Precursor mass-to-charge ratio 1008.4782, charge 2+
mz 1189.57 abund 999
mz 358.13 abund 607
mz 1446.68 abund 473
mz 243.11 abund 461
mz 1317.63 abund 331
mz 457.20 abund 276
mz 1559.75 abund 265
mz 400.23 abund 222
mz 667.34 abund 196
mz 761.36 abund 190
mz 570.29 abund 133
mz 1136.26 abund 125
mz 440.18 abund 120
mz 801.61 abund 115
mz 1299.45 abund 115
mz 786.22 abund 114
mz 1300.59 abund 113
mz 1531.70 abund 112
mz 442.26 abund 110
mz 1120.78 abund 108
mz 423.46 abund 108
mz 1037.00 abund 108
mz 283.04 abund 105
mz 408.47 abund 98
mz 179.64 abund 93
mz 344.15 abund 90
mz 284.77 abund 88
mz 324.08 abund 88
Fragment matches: y3 (400.23); y6 (761.36); y10 (1189.57); y11 (1317.63); y12 (1446.68); y13 (1559.75); b2 (243.11); b3 (358.13); b4 (457.20); b5 (570.29); y11-NH3 (1300.59); b4-NH3 (440.18)
Peptide matches: {"NQDVIEQPMTVETMPQR": "99%"}
Mass error: -1.7 ppm; Share of listed intensity explained: 70%; Protein match: Arylsulfatase D (ARSD, A0A671Z4E4); Observed mass: 2014.942 Da

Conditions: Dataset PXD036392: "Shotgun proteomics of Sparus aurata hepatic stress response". Sample: Sparus aurata. Digestion of the proteins employed trypsin. Analysis was carried out on Q Exactive.